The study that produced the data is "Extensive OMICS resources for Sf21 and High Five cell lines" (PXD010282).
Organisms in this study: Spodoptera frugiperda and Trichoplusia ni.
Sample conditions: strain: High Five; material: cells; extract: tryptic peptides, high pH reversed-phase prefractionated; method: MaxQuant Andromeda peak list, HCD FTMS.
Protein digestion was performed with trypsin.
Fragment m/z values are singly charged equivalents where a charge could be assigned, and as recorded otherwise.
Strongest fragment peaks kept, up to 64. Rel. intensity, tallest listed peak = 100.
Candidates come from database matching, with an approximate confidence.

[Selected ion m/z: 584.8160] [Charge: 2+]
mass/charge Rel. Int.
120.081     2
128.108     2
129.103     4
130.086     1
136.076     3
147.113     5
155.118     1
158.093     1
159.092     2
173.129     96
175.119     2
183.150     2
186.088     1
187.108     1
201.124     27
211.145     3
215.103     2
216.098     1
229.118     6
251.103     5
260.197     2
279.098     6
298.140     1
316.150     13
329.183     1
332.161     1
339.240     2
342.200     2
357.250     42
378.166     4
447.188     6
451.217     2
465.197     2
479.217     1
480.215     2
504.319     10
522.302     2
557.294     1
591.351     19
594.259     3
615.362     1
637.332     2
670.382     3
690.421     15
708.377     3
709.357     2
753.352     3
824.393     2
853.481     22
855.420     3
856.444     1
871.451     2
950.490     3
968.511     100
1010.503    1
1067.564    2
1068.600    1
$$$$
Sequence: TVDYVSFPLK
Match confidence: high, 99%
Other candidates: none
Molecular formula: C56H85N11O16
Monoisotopic mass: 1167.6176 Da
Explained intensity: 86%
Cleavages seen: 8 of 9
Protein match: U3 small nucleolar RNA-associated protein 14 homolog B (LOC113507675, A0A7E5WZR5)
Position in protein: 123-132
Assignments: 968.511 is y(8) | 173.129 is a(2) | 357.250 is y(3) | 201.124 is b(2) | 853.481 is y(7) | 591.351 is y(5) | 690.421 is y(6) | 316.150 is b(3) | 504.319 is y(4) | 279.098 is int DY | 251.103 is int DY-CO | 147.113 is y(1) | 129.103 is y(1)-H2O | 378.166 is int VDY | 136.076 is imm Y | 211.145 is int PL | 260.197 is y(2) | 465.197 is int DYVS | 451.217 is a(4) | 183.150 is int PL-CO | 120.081 is imm F | 339.240 is y(3)-H2O | 215.103 is int VD | 298.140 is b(3)-H2O | 332.161 is int SFP | 479.217 is b(4) | 130.086 is y(1)-NH3 | 187.108 is int VS